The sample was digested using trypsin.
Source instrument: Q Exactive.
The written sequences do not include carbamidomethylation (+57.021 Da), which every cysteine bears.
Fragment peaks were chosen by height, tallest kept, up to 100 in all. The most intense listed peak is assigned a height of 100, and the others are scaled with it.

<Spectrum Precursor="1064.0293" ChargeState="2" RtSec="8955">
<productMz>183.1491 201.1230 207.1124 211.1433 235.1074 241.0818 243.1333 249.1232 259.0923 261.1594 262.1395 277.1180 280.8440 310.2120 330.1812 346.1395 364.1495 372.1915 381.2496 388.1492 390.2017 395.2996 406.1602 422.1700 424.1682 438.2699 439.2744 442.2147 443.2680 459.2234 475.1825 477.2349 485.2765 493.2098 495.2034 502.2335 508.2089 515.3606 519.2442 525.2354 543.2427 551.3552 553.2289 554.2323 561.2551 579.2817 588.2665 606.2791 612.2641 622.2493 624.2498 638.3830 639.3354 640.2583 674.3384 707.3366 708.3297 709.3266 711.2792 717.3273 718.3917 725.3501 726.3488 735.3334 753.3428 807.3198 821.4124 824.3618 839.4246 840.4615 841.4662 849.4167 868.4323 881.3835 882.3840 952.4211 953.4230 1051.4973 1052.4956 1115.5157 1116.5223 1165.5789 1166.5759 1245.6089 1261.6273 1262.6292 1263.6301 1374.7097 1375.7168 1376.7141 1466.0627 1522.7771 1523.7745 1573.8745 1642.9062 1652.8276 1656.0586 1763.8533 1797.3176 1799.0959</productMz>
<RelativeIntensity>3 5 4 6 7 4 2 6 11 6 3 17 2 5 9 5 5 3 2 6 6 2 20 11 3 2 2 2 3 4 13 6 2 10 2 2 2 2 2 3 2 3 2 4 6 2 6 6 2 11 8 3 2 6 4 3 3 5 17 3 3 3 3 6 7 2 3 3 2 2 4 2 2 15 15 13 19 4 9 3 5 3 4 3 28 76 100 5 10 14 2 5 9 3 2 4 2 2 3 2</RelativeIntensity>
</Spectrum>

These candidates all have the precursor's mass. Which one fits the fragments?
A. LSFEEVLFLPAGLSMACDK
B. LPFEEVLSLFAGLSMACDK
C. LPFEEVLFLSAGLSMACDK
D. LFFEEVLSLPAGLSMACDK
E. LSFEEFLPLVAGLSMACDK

E, LSFEEFLPLVAGLSMACDK. b and y ions that find a matching peak: 12 for A, 9 for B, 9 for C, 10 for D and 15 for E.

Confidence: 99%
Peak labels: b(2) at 201.1230; y(2) at 262.1395; internal PLV at 310.2120; b(3)-H2O at 330.1812; internal SFE-H2O at 346.1395; internal SFE at 364.1495; internal EFL-H2O at 372.1915; internal PLVA at 381.2496; internal FEE-H2O at 388.1492; internal EFL at 390.2017; internal FEE at 406.1602; y(3) at 422.1700; internal PLVAG at 438.2699; b(4)-H2O at 459.2234; b(4) at 477.2349; y(4) at 493.2098; internal EEFL at 519.2442; internal PLVAGL at 551.3552; internal FEEF at 553.2289; b(5)-H2O at 588.2665; b(5) at 606.2791; y(5) at 624.2498; y(6) at 711.2792; a(6) at 725.3501; b(6)-H2O at 735.3334; b(6) at 753.3428; y(7) at 824.3618; y(8) at 881.3835; y(8) M+1 at 882.3840; y(9) at 952.4211; y(10) at 1051.4973; y(12) at 1261.6273; y(13) at 1374.7097